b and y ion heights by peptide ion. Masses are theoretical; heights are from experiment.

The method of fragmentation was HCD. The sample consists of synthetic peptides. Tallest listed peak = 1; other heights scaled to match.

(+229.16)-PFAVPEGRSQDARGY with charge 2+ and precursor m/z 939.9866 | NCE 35
mz 239.10 intensity 0.020 y2+
mz 327.22 intensity 0.010 b1+
mz 395.20 intensity 0.030 y3+
mz 466.24 intensity 1.000 y4+
mz 474.29 intensity 0.190 b2+
mz 505.24 intensity 0.020 y9++
mz 545.33 intensity 0.520 b3+
mz 581.27 intensity 0.020 y5+
mz 618.29 intensity 0.040 y11++
mz 644.40 intensity 0.420 b4+
mz 667.83 intensity 0.010 y12++
mz 703.34 intensity 0.020 y13++
mz 707.37 intensity 0.110 b11++
mz 709.33 intensity 0.020 y6+
mz 742.89 intensity 0.010 b12++
mz 796.36 intensity 0.050 y7+
mz 820.94 intensity 0.070 b13++
mz 849.45 intensity 0.050 b14++
mz 870.49 intensity 0.070 b6+
mz 1009.48 intensity 0.060 y9+
mz 1083.61 intensity 0.010 b8+
mz 1235.58 intensity 0.050 y11+
mz 1413.73 intensity 0.190 b11+

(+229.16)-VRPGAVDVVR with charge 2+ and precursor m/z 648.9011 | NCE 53
mz 175.12 intensity 1.000 y1+
mz 274.19 intensity 0.090 y2+
mz 329.24 intensity 0.280 b1+
mz 355.73 intensity 0.030 b5++
mz 373.26 intensity 0.350 y3+
mz 405.26 intensity 0.020 b6++
mz 462.78 intensity 0.250 b7++
mz 485.34 intensity 0.080 b2+
mz 488.28 intensity 0.030 y4+
mz 639.41 intensity 0.020 b4+
mz 710.45 intensity 0.030 b5+
mz 715.41 intensity 0.020 y7+
mz 809.52 intensity 0.030 b6+
mz 812.46 intensity 0.050 y8+
mz 924.55 intensity 0.120 b7+

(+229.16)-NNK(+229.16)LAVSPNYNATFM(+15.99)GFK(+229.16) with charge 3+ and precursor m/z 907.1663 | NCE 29
mz 344.21 intensity 0.095 b1+
mz 376.28 intensity 0.571 y1+
mz 408.26 intensity 0.143 b3++
mz 464.80 intensity 0.286 b4++
mz 500.32 intensity 0.857 b5++
mz 523.34 intensity 0.190 y2+
mz 549.86 intensity 0.905 b6++
mz 580.37 intensity 0.810 y3+
mz 593.37 intensity 1.000 b7++
mz 698.92 intensity 0.714 b9++
mz 727.40 intensity 0.286 y4+
mz 780.45 intensity 0.428 b10++
mz 815.51 intensity 0.143 b3+
mz 837.47 intensity 0.667 b11++
mz 872.99 intensity 0.428 b12++
mz 874.47 intensity 0.381 y5+
mz 923.51 intensity 0.333 b13++
mz 928.60 intensity 0.143 b4+
mz 975.52 intensity 0.286 y6+
mz 997.05 intensity 0.095 b14++
mz 999.64 intensity 0.428 b5+
mz 1046.55 intensity 0.143 y7+
mz 1098.70 intensity 0.619 b6+
mz 1160.60 intensity 0.143 y8+
mz 1185.74 intensity 0.571 b7+
mz 1396.83 intensity 0.095 b9+
mz 1534.76 intensity 0.095 y11+
mz 1621.79 intensity 0.095 y12+

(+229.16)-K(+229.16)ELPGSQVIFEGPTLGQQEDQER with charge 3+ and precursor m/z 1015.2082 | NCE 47
mz 175.12 intensity 0.560 y1+
mz 294.22 intensity 0.100 b1++
mz 304.16 intensity 0.090 y2+
mz 358.74 intensity 0.990 b2++
mz 415.28 intensity 0.650 b3++
mz 432.22 intensity 0.710 y3+
mz 463.81 intensity 0.130 b4++
mz 492.32 intensity 0.450 b5++
mz 535.83 intensity 0.650 b6++
mz 547.25 intensity 0.180 y4+
mz 587.43 intensity 0.450 b1+
mz 599.86 intensity 1.000 b7++
mz 649.40 intensity 0.160 b8++
mz 676.29 intensity 0.070 y5+
mz 705.94 intensity 0.020 b9++
mz 716.47 intensity 0.750 b2+
mz 804.35 intensity 0.070 y6+
mz 829.55 intensity 0.480 b3+
mz 926.61 intensity 0.030 b4+
mz 932.41 intensity 0.030 y7+
mz 983.63 intensity 0.090 b5+
mz 989.43 intensity 0.220 y8+
mz 1070.66 intensity 0.180 b6+
mz 1102.51 intensity 0.080 y9+
mz 1198.72 intensity 0.160 b7+
mz 1203.56 intensity 0.020 y10+
mz 1297.79 intensity 0.040 b8+
mz 1300.61 intensity 0.040 y11+
mz 1357.63 intensity 0.100 y12+

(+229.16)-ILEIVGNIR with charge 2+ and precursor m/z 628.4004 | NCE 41
mz 175.12 intensity 0.640 y1+
mz 288.20 intensity 0.120 y2+
mz 343.25 intensity 0.560 b1+
mz 402.25 intensity 0.040 y3+
mz 456.34 intensity 0.260 b2+
mz 459.27 intensity 0.140 y4+
mz 558.34 intensity 0.130 y5+
mz 585.38 intensity 1.000 b3+
mz 671.42 intensity 0.320 y6+
mz 698.46 intensity 0.640 b4+
mz 797.53 intensity 0.170 b5+
mz 800.46 intensity 0.200 y7+
mz 854.55 intensity 0.210 b6+
mz 913.55 intensity 0.470 y8+
mz 968.60 intensity 0.150 b7+

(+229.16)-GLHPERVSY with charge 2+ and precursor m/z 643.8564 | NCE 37
mz 182.08 intensity 0.140 y1+
mz 269.11 intensity 0.070 y2+
mz 287.19 intensity 0.290 b1+
mz 382.22 intensity 0.170 b5++
mz 400.28 intensity 0.560 b2+
mz 460.27 intensity 0.430 b6++
mz 509.80 intensity 0.040 b7++
mz 524.28 intensity 0.250 y4+
mz 537.33 intensity 1.000 b3+
mz 553.32 intensity 0.090 b8++
mz 653.33 intensity 0.060 y5+
mz 750.38 intensity 0.770 y6+
mz 763.43 intensity 0.160 b5+
mz 887.44 intensity 0.270 y7+
mz 1000.52 intensity 0.110 y8+

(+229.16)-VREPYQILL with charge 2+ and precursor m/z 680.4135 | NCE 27
mz 245.19 intensity 0.120 y2+
mz 329.24 intensity 0.020 b1+
mz 358.27 intensity 0.010 y3+
mz 437.75 intensity 0.020 b5++
mz 501.78 intensity 0.210 b6++
mz 558.32 intensity 0.540 b7++
mz 614.38 intensity 0.050 b3+
mz 614.87 intensity 1.000 b8++
mz 746.44 intensity 0.020 y6+
mz 874.50 intensity 0.010 b5+
mz 1002.56 intensity 0.050 b6+
mz 1115.64 intensity 0.060 b7+

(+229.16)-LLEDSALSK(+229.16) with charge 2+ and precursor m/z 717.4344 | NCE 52
mz 343.25 intensity 1.000 b1+
mz 376.28 intensity 0.250 y1+
mz 456.34 intensity 0.230 b2+
mz 463.31 intensity 0.180 y2+
mz 576.39 intensity 0.050 y3+
mz 585.38 intensity 0.120 b3+
mz 647.43 intensity 0.030 y4+
mz 700.41 intensity 0.360 b4+
mz 734.46 intensity 0.020 y5+
mz 787.44 intensity 0.120 b5+
mz 858.48 intensity 0.020 b6+

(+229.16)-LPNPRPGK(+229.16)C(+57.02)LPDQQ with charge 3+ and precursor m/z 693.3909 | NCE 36
mz 147.08 intensity 0.229 y1+
mz 275.14 intensity 0.057 y2+
mz 343.25 intensity 1.000 b1+
mz 404.26 intensity 0.200 b5++
mz 487.21 intensity 0.200 y4+
mz 554.35 intensity 0.371 b3+
mz 600.30 intensity 0.029 y5+
mz 636.33 intensity 0.057 y9++
mz 762.91 intensity 0.114 y11++
mz 796.48 intensity 0.057 b10++
mz 868.46 intensity 0.743 y13++
mz 902.52 intensity 0.171 b12++
mz 966.55 intensity 0.057 b13++
mz 1271.66 intensity 0.057 y9+

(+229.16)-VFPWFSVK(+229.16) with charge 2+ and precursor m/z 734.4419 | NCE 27
mz 329.24 intensity 0.580 b1+
mz 376.28 intensity 0.260 y1+
mz 475.34 intensity 0.040 y2+
mz 476.31 intensity 1.000 b2+
mz 496.79 intensity 0.060 y6++
mz 562.38 intensity 0.150 y3+
mz 570.33 intensity 0.220 y7++
mz 573.36 intensity 0.030 b3+
mz 709.44 intensity 0.160 y4+
mz 759.44 intensity 0.080 b4+
mz 895.52 intensity 0.060 y5+
mz 906.51 intensity 0.070 b5+
mz 992.58 intensity 0.700 y6+
mz 1092.61 intensity 0.080 b7+
mz 1139.65 intensity 0.360 y7+

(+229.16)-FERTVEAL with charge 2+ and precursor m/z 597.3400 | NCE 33
mz 132.10 intensity 0.186 y1+
mz 203.14 intensity 0.244 y2+
mz 332.18 intensity 0.047 y3+
mz 377.24 intensity 0.070 b1+
mz 382.22 intensity 0.140 b4++
mz 431.25 intensity 0.035 y4+
mz 431.75 intensity 0.116 b5++
mz 496.27 intensity 1.000 b6++
mz 506.28 intensity 0.128 b2+
mz 531.79 intensity 0.477 b7++
mz 532.30 intensity 0.267 y5+
mz 662.38 intensity 0.023 b3+
mz 688.40 intensity 0.116 y6+
mz 817.44 intensity 0.070 y7+
mz 862.50 intensity 0.023 b5+
mz 991.54 intensity 0.081 b6+

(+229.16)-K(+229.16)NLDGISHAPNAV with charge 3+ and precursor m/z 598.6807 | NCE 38
mz 118.09 intensity 0.020 y1+
mz 189.12 intensity 0.020 y2+
mz 294.22 intensity 0.020 b1++
mz 303.17 intensity 0.050 y3+
mz 351.24 intensity 0.040 b2++
mz 400.22 intensity 0.260 y4+
mz 407.78 intensity 0.030 b3++
mz 465.29 intensity 0.370 b4++
mz 471.26 intensity 0.040 y5+
mz 493.81 intensity 0.210 b5++
mz 550.35 intensity 0.350 b6++
mz 587.43 intensity 0.020 b1+
mz 593.86 intensity 1.000 b7++
mz 662.39 intensity 0.390 b8++
mz 697.91 intensity 0.180 b9++
mz 701.47 intensity 0.010 b2+
mz 929.58 intensity 0.060 b4+
mz 986.60 intensity 0.040 b5+
mz 1099.69 intensity 0.050 b6+
mz 1186.72 intensity 0.100 b7+